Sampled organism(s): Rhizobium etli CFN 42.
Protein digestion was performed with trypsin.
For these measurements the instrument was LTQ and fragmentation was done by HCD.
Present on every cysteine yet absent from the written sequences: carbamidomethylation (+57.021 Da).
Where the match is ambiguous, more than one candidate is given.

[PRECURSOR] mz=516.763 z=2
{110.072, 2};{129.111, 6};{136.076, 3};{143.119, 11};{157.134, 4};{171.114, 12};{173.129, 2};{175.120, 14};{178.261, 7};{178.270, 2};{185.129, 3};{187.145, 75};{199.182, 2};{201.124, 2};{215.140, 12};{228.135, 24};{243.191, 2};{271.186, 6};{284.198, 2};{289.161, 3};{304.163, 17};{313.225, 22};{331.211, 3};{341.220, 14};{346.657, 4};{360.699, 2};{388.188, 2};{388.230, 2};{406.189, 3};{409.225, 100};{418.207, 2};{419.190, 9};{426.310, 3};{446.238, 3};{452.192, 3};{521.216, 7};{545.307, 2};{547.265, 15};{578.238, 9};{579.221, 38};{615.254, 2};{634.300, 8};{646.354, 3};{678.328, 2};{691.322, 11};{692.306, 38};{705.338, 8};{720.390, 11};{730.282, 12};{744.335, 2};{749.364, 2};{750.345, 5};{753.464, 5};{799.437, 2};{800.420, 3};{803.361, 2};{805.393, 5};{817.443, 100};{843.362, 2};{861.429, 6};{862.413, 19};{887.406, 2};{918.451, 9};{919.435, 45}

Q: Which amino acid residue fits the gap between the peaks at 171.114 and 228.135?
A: A residue mass of 57.021, that of glycine (G), matches the observed gap of 57.021.

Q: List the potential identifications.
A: LGGLICN[Deamidated]ER
Confidence: 99%

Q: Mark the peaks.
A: 143.119 -> a_2 | 171.114 -> b_2 | 175.120 -> y_1 | 228.135 -> b_3 | 284.198 -> GLI internal | 304.163 -> y_2 | 313.225 -> a_4 | 341.220 -> b_4 | 346.657 -> y_5^2+ | 419.190 -> y_3 | 579.221 -> y_4 | 692.306 -> y_5 | 805.393 -> y_6 | 862.413 -> y_7 | 919.435 -> y_8

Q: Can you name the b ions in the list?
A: b2, b3 and b4.